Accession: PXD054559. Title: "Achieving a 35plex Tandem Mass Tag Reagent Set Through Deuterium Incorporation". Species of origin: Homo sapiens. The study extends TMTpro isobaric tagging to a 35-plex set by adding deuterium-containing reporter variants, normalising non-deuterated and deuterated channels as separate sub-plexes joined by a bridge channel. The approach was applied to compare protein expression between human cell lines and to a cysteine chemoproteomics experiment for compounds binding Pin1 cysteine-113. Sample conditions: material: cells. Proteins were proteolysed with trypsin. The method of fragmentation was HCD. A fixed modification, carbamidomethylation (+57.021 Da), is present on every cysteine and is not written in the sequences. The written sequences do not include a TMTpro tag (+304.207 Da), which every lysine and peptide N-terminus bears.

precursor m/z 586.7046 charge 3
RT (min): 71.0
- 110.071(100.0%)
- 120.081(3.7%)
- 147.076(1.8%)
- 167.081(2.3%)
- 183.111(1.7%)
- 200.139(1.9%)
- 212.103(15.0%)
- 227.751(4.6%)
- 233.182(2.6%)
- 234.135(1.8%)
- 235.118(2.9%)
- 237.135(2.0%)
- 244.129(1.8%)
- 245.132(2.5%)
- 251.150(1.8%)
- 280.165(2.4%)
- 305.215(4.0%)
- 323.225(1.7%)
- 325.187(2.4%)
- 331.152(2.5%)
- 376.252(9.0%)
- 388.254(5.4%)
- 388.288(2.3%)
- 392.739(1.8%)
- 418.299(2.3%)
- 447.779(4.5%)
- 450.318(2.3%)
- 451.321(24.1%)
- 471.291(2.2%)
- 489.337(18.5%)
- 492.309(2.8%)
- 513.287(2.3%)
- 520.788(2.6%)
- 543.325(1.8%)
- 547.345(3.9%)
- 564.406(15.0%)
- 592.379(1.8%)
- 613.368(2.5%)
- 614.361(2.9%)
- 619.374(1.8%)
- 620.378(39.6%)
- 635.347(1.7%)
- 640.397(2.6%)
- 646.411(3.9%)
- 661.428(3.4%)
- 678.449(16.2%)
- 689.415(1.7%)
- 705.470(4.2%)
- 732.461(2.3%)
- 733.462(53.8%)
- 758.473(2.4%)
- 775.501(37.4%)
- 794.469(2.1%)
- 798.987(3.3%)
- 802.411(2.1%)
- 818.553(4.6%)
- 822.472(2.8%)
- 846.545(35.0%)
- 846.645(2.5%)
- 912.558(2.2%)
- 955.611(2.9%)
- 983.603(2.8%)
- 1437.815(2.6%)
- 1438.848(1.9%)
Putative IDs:
1. ALMLLHPNIK [secure]
Mass error: +2.1 ppm
Matched intensity: 81%
Protein match: Phospholipase D2 (PLD2, O14939)
Position in protein: 419-428
Precursor neutral mass: 1757.092 Da
Peaks accounted for:
mz,ion
110.071,immonium H
212.103,internal-PN
235.118,internal-HP
245.132,internal-LM
251.150,internal-LH
305.215,whole tag
325.187,internal-PNI
376.252,b1
388.254,y4^2+
451.321,y1
489.337,b2
492.309,b6^2+
564.406,y2
592.379,a3
620.378,b3
661.428,y3-17
678.449,y3
705.470,a4
733.462,b4
758.473,y4-17
775.501,y4
818.553,a5
846.545,b5
912.558,y5
955.611,a6
983.603,b6